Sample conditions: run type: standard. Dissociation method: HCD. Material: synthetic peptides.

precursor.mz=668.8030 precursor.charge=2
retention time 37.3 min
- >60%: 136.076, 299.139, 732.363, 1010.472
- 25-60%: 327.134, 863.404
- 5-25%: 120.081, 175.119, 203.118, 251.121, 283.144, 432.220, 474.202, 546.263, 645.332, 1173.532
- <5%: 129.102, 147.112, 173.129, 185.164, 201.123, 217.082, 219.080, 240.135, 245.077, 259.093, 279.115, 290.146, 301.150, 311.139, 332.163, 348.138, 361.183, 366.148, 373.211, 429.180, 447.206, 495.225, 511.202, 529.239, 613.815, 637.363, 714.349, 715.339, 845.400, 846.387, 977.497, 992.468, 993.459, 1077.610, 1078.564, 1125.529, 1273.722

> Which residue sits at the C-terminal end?
That is arginine (R).

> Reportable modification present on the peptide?
None to report.

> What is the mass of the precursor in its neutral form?
(m/z − 1.00728) × 2 = 1335.591 Da.

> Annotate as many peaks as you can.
[(120.081, "imm. F"), (136.076, "imm. Y"), (175.119, "y1"), (219.080, "int. MS"), (251.121, "int. FM-CO"), (279.115, "int. FM"), (283.144, "int. YF-CO"), (290.146, "y2"), (299.139, "a2"), (301.150, "int. SVN"), (311.139, "int. YF"), (327.134, "b2"), (348.138, "int. FMS-H2O"), (361.183, "y3"), (366.148, "int. FMS"), (432.220, "y4"), (474.202, "b3"), (529.239, "y5-NH3"), (546.263, "y5"), (645.332, "y6"), (714.349, "y7-H2O"), (715.339, "y7-NH3"), (732.363, "y7"), (845.400, "y8-H2O"), (863.404, "y8"), (992.468, "y9-H2O"), (1010.472, "y9"), (1173.532, "y10")]

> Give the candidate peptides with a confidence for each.
YYFMSVNAADR, probability 0.99

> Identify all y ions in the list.
y1, y2, y3, y4, y5, y6, y7, y8, y9 and y10.

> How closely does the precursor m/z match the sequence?
The expected m/z is 668.8032, making the error -0.2 ppm.

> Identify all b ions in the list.
b2 and b3.